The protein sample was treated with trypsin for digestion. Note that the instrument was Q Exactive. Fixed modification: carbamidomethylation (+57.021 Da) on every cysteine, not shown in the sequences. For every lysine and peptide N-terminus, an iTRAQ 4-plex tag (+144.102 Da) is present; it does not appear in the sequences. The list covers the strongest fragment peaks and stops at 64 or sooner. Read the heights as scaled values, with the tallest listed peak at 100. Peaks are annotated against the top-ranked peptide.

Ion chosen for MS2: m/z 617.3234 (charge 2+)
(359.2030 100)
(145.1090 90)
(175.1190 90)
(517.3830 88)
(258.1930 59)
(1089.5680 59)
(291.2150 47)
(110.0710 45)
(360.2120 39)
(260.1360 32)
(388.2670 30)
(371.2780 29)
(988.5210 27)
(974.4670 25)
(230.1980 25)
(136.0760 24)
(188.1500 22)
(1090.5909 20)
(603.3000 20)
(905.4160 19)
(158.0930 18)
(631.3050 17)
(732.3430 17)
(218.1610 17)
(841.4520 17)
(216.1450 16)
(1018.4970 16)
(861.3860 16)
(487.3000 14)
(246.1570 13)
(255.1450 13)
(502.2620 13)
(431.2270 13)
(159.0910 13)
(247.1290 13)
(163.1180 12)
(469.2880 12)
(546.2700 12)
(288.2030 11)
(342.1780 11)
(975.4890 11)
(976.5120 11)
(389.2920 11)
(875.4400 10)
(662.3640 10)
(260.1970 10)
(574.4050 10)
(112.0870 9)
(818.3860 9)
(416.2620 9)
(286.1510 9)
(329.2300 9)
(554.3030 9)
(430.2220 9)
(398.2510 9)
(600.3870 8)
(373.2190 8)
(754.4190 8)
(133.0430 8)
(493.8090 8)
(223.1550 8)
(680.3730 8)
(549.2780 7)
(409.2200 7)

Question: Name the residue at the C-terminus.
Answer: Arginine [R].

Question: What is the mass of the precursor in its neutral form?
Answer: The expression (m/z − 1.00728) × 2 evaluates to 1232.632 Da.

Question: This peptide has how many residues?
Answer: 10 amino acid residues.

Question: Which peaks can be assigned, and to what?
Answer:
y1 +R: 175.1190
y3 +PS: 359.2030
y7: 818.3860
y8 +S: 905.4160
y9 +L: 1018.4970
b1 +A: 216.1450
b2 +L: 329.2300
b3 +S: 416.2620
b4 +A: 487.3000
b5 +L: 600.3870
b7 +CD: 875.4400
y1-NH3: 158.0930
y3-NH3: 342.1780
b3-H2O: 398.2510
b4-H2O: 469.2880
a1: 188.1500
a3: 388.2670
imm R-NH3: 112.0870
imm C(cam): 133.0430
intact tag: 145.1090

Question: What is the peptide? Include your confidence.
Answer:
1. ALSALCDPSR | near certain, 99%

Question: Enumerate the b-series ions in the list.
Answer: b1, b2, b3, b4, b5 and b7.

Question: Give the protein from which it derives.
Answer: Lysosomal dipeptide transporter MFSD1 (Mfsd1, Q9DC37), residues 28 to 37.

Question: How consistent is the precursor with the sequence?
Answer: m/z calculated: 617.3225. Resulting error: +1.4 ppm.